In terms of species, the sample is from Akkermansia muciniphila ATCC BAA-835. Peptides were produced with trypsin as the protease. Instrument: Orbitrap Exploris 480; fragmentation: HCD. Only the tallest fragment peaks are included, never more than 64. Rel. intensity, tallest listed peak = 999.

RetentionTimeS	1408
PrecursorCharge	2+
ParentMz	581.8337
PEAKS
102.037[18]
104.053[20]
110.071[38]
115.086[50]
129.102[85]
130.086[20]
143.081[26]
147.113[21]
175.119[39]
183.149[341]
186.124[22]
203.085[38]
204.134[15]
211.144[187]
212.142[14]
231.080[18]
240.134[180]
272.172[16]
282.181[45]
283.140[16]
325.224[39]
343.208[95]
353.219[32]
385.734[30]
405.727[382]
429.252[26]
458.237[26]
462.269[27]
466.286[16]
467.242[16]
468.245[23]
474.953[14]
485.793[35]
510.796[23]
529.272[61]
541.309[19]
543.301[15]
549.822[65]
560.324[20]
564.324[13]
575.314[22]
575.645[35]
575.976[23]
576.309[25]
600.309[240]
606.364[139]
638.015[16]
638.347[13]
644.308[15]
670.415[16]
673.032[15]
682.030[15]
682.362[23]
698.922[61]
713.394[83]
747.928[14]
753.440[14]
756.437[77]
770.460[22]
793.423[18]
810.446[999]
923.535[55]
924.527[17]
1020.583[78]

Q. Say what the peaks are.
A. y1 175.119 | y2 272.172 | y3 343.208 | y4 458.237 | y5 529.272 | y6 600.309 | y7 713.394 | y8 810.446 | y8²⁺ 405.727 | y9 923.535 | y9²⁺ 462.269 | y10 1020.583 | y10²⁺ 510.796 | b2 143.081 | b3 240.134 | b4 353.219 | y8-NH3 793.423 | a2 115.086 | a3 212.142 | a4 325.224 | internal-PL-CO 183.149 | internal-PL 211.144 | internal-APL 282.181 | internal-PIAAD 468.245

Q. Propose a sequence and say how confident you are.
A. AAPLPIAADAPR
Assignment confidence: 0.99
Lower-ranked matches: -

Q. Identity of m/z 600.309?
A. m/z 600.309 is y6: the last 6 residues (AADAPR), charge 1+.

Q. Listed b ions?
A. b2, b3 and b4.

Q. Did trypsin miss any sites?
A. Missed sites: 0.